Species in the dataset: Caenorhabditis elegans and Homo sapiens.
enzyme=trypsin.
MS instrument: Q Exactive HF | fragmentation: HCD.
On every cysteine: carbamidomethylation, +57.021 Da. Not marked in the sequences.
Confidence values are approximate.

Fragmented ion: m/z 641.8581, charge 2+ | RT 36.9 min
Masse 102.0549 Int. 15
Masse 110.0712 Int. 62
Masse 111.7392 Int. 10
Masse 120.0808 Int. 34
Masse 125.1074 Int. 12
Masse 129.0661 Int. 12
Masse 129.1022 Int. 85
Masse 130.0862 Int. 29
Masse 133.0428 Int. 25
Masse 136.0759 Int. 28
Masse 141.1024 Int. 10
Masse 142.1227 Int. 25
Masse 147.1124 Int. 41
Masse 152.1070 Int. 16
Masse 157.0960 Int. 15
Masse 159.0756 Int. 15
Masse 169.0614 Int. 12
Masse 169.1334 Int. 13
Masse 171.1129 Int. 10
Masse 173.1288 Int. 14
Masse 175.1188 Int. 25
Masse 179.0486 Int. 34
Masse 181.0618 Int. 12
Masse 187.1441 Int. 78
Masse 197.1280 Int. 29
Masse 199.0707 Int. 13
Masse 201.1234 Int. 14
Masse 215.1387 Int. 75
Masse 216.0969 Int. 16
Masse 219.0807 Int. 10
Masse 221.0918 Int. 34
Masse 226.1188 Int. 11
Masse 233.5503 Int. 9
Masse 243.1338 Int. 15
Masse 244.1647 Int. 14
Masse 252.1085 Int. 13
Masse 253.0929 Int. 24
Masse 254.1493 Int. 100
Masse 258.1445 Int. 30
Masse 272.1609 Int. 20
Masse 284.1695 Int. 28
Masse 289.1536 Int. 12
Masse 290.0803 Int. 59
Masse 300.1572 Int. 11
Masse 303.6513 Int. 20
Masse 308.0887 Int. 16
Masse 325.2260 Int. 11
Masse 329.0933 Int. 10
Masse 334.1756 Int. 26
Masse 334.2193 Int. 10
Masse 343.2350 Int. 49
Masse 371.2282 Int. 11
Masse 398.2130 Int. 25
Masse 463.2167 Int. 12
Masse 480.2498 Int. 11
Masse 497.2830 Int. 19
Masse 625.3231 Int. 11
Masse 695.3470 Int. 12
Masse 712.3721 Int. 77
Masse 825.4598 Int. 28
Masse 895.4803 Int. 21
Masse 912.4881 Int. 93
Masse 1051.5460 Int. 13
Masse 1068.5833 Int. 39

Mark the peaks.
  147.1124 y1
  284.1695 y2
  398.2130 y3
  497.2830 y4
  712.3721 y6
  825.4598 y7
  912.4881 y8
  1068.5833 y10
  215.1387 b2
  272.1609 b3
  371.2282 b4
  129.1022 y1-H2O
  130.0862 y1-NH3
  480.2498 y4-NH3
  695.3470 y6-NH3
  1051.5460 y10-NH3
  197.1280 b2-H2O
  254.1493 b3-H2O
  187.1441 a2
  244.1647 a3
  343.2350 a4
  157.0960 int(GV)
  159.0756 int(TG)
  173.1288 int(SI-CO)
  201.1234 int(SI)
  216.0969 int(SQ)
  252.1085 int(NH)
  258.1445 int(TGV)
  110.0712 immonium H

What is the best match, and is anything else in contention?
LTGVSISQVNHK
Assignment confidence: very strong

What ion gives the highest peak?
m/z 254.1493 is labelled b3-H2O, which refers to the first 3 residues (LTG), charge 1+ after loss of water.

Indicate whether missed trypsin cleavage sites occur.
The peptide contains none.

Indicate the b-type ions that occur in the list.
b2, b3 and b4.